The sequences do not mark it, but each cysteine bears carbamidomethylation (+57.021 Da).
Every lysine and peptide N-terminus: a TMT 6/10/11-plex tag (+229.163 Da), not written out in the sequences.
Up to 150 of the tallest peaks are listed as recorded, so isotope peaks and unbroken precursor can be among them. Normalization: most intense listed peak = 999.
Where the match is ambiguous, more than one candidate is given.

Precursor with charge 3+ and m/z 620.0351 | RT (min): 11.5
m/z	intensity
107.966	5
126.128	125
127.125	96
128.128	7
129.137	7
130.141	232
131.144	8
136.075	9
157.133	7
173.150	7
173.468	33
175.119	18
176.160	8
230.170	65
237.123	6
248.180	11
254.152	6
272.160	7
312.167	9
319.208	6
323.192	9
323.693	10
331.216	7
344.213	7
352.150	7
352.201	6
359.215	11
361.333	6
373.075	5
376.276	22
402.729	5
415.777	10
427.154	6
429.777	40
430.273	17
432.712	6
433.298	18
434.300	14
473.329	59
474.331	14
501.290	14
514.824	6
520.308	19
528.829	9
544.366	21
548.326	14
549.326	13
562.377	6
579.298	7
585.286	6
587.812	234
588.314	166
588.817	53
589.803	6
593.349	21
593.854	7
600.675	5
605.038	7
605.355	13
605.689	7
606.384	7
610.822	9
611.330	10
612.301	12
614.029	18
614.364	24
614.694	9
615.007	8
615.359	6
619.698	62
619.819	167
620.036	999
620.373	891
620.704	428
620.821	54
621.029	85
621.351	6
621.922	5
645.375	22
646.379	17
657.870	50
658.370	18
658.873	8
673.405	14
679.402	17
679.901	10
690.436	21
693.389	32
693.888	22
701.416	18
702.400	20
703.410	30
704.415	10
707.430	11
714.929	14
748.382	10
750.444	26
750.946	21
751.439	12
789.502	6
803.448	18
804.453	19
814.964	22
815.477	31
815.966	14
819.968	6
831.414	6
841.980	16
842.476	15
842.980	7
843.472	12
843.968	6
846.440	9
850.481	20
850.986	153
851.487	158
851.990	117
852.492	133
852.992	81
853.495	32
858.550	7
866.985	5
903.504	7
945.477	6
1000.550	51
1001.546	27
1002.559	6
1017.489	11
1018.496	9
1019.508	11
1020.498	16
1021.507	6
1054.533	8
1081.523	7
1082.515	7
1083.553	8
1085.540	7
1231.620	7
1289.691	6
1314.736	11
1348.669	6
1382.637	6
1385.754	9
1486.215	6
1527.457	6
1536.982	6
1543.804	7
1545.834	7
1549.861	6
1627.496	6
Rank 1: EAAKPTEEAPK, very high, 99%
Modified residues: only the fixed ones
Calculated monoisotopic mass: 1857.0816 Da
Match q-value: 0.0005
From protein: Bifunctional lysine-specific demethylase and histidyl-hydroxylase (CHLRE_07g356600v5, A0A2K3DLP9)
Taxon: Chlamydomonas reinhardtii
Measured neutral mass: 1857.083 Da
Residues whose order the peaks leave open: none
Peak identities: {"376.276": "y1 +K", "473.329": "y2 +P", "544.366": "y3 +A", "673.405": "y4 +E", "903.504": "y6 +TE", "1000.550": "y7 +P", "679.402": "y8++ +K", "714.929": "y9++ +A", "750.444": "y10++ +A", "359.215": "b1 +E", "501.290": "b3 +AA", "858.550": "b4 +K", "429.777": "b4++", "528.829": "b6++ +PT", "593.349": "b7++ +E", "1314.736": "b8 +E", "657.870": "b8++", "1385.754": "b9 +A", "693.389": "b9++", "520.308": "b6-NH3++", "331.216": "a1", "614.029": "precursor-H2O+++", "614.364": "precursor-NH3+++", "620.036": "precursor+++", "230.170": "intact tag", "126.128": "tag reporter", "127.125": "tag reporter", "128.128": "tag reporter", "129.137": "tag reporter", "130.141": "tag reporter", "131.144": "tag reporter", "474.331": "y2 13C", "593.854": "b7++ 13C", "614.694": "precursor-NH3+++ 13C", "620.373": "precursor+++ 13C", "620.704": "precursor+++ 13C2", "658.370": "b8++ 13C", "658.873": "b8++ 13C2", "679.901": "y8++ 13C", "693.888": "b9++ 13C", "750.946": "y10++ 13C", "1001.546": "y7 13C"}

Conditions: Derived from Chlamydomonas reinhardtii. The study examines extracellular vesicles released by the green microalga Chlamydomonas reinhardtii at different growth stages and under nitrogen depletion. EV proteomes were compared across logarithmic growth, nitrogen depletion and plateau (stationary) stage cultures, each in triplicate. Sample details: material: extracellular vesicles from culture medium. Enzyme used for proteolysis: trypsin. MS instrument: Orbitrap Fusion | fragmentation: HCD.